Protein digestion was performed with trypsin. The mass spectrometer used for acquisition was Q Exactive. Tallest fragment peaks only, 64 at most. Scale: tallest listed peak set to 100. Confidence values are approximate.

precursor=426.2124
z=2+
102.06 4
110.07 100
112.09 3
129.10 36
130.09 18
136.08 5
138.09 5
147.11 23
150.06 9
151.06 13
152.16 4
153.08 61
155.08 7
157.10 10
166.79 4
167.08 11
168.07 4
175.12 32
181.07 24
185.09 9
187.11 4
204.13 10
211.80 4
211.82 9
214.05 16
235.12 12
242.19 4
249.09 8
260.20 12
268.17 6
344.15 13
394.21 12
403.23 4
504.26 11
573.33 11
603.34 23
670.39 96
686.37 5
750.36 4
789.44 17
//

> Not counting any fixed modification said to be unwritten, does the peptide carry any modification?
Yes. Mods: oxidation on M2.

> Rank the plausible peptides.
TM[Oxidation]VDELK
Posterior probability: 99%

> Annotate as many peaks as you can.
102.06 [immonium E]; 129.10 [y1-H2O]; 130.09 [y1-NH3]; 147.11 [y1]; 185.09 [b2-CH4SO]; 242.19 [y2-H2O]; 249.09 [b2]; 260.20 [y2]; 394.21 [precursor-CH4SO(2+)]; 504.26 [y4]; 603.34 [y5]; 686.37 [y6-CH4SO]; 750.36 [y6]